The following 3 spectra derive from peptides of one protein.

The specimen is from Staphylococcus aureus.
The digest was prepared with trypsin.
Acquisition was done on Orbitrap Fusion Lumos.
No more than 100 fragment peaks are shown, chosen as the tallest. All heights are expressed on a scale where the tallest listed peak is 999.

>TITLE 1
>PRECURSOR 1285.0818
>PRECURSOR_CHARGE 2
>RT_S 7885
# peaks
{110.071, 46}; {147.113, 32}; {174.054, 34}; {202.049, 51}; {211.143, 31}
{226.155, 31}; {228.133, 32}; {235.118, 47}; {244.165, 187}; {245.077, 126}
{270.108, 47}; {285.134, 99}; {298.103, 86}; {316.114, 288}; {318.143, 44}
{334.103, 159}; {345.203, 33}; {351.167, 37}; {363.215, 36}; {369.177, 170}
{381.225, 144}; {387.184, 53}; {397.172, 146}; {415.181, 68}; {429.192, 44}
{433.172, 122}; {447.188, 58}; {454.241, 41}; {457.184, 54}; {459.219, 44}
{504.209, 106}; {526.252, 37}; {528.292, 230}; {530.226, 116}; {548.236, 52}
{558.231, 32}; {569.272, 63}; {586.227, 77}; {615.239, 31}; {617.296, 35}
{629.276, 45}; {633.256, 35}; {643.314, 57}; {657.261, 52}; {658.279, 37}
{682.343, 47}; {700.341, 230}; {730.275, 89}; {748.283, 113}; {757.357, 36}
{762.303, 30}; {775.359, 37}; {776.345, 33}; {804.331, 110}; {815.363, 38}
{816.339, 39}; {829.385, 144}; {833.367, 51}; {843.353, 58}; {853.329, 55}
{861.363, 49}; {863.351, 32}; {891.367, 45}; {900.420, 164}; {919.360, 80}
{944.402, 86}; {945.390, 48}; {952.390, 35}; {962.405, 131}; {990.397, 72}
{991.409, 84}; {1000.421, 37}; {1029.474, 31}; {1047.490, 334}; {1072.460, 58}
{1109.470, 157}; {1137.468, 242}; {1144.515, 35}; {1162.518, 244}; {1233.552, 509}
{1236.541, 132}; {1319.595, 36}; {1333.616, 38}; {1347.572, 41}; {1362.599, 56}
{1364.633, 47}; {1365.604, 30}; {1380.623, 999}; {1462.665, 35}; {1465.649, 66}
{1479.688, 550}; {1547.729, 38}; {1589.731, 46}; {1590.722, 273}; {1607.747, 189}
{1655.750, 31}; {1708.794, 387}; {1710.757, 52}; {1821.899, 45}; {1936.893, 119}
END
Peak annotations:
ion	m/z
y1	147.113
y2	244.165
y3	381.225
y4	528.292
y5	643.314
y6	700.341
y7	829.385
y8	900.420
y9	1047.490
y10	1162.518
y11	1233.552
y12	1380.623
y13	1479.688
y14	1607.747
y15	1708.794
y17	1936.893
b2	245.077
b3	316.114
b4	415.181
b5	633.256
b6	748.283
b7	861.363
b8	962.405
y2-18	226.155
y3-18	363.215
y9-18	1029.474
y10-18	1144.515
y12-18	1362.599
y13-17	1462.665
y14-18	1589.731
y14-17	1590.722
b3-18	298.103
b4-18	397.172
b5-18	615.239
b6-18	730.275
b7-18	843.353
b8-18	944.402
b9-18	1072.460
a4	387.184
a7	833.367
internal-QV	228.133
internal-HP	235.118
internal-FH	285.134
internal-VW[Dioxidation]	318.143
internal-W[Dioxidation]D	334.103
internal-VW[Dioxidation]D	433.172
internal-W[Dioxidation]DL	447.188
internal-GDFH	457.184
internal-DAVW[Dioxidation]	504.209
internal-W[Dioxidation]DLT	548.236
H immonium	110.071
Likeliest peptide: EDAVW[Dioxidation]DLTQVFADFAEGDFHPK
Match confidence: 0.90
Other contenders: none found

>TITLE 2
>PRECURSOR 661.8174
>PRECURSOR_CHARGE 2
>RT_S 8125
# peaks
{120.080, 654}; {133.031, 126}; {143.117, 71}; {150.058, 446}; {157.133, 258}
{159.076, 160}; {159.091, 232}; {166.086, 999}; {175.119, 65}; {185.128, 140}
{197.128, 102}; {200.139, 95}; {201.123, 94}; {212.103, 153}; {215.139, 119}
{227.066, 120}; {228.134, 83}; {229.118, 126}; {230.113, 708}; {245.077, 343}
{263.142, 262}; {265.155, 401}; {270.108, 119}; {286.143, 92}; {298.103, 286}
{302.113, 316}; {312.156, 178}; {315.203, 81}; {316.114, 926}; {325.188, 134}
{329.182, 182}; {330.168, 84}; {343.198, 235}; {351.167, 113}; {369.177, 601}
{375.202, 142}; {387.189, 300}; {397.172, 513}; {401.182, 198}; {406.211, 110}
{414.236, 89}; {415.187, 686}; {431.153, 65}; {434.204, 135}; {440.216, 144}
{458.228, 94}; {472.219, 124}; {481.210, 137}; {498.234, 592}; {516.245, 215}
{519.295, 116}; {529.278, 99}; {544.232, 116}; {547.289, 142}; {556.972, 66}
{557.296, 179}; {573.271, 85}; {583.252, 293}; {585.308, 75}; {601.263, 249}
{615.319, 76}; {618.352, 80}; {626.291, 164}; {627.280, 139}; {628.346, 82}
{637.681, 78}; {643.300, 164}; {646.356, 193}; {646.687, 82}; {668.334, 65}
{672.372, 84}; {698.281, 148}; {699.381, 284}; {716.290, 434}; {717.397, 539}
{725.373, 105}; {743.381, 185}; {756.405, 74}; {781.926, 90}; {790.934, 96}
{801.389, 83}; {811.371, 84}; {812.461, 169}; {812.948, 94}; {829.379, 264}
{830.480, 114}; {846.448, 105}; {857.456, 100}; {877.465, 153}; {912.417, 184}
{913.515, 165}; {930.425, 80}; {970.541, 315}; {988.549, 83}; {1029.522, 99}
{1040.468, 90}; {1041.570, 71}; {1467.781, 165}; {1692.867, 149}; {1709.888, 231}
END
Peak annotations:
ion	m/z
y1	166.086
y2	265.155
b2	245.077
b3	316.114
b4	415.187
b5	601.263
b6	716.290
b7	829.379
b8	930.425
y3-18	375.202
b2-18	227.066
b3-18	298.103
b4-18	397.172
b5-18	583.252
b6-18	698.281
b7-18	811.371
b8-18	912.417
b9-18	1040.468
a4	387.189
a5	573.271
internal-DLT-18	312.156
internal-LTQ-18	325.188
internal-TQV	329.182
internal-DLT	330.168
internal-LTQ	343.198
internal-VWD	401.182
internal-DLTQ	458.228
internal-DAVW	472.219
internal-WDLT	516.245
F immonium	120.080
W immonium	159.091
Likeliest peptide: EDAVWDLTQVF
Match confidence: 0.99
Other contenders: none found

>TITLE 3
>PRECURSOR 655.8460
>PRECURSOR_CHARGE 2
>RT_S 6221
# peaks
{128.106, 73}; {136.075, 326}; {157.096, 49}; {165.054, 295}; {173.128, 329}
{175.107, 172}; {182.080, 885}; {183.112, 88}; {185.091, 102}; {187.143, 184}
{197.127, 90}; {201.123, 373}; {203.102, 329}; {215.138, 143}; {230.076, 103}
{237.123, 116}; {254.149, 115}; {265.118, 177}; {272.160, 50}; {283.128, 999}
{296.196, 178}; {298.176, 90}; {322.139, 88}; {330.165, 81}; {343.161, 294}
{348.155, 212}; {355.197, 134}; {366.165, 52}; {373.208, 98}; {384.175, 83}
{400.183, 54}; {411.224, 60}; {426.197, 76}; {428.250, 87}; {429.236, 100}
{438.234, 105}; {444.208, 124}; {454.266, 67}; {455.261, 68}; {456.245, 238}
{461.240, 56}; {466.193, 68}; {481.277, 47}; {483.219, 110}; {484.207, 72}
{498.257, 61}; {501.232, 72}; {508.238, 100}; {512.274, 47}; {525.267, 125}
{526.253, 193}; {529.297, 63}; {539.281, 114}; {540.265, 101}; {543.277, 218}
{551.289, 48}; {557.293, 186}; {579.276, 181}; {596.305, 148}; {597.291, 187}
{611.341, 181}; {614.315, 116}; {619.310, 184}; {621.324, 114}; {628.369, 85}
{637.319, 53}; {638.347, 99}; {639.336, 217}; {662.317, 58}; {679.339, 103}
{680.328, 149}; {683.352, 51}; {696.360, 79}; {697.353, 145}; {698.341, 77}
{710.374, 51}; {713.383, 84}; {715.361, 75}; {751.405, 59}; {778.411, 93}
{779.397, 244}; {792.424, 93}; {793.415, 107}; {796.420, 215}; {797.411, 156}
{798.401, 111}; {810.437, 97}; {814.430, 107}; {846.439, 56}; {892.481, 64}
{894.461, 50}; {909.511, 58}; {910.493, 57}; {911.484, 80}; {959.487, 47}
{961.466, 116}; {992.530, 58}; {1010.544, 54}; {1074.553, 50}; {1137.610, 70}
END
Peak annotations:
ion	m/z
y1	182.080
y2	283.128
y3	384.175
b2	201.123
b4	429.236
b5	543.277
b7	713.383
b8	814.430
y2-18	265.118
y3-18	366.165
y6-18	637.319
b2-18	183.112
b3-18	296.196
b4-18	411.224
b5-18	525.267
b5-17	526.253
b6-18	638.347
b6-17	639.336
b7-17	696.360
b8-18	796.420
b8-17	797.411
b9-18	909.511
b9-17	910.493
b10-18	1010.544
a2	173.128
internal-IGT-18	254.149
internal-IGT	272.160
internal-TID	330.165
internal-IDN	343.161
internal-GTLT	373.208
internal-DNIG	400.183
internal-TIDN	444.208
internal-IDNI	456.245
Y immonium	136.075
Likeliest peptide: VTIDNIGTLTTY
Match confidence: 0.99
Other contenders: none found

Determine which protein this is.
Uncharacterized protein SAV0968 (SAV0968, Q99VC2).

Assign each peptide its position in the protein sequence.
EDAVWDLTQVF (21-31), EDAVWDLTQVFADFAEGDFHPK (21-42), VTIDNIGTLTTY (286-297).

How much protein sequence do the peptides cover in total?
They account for 34 of the protein's 300 residues (11%).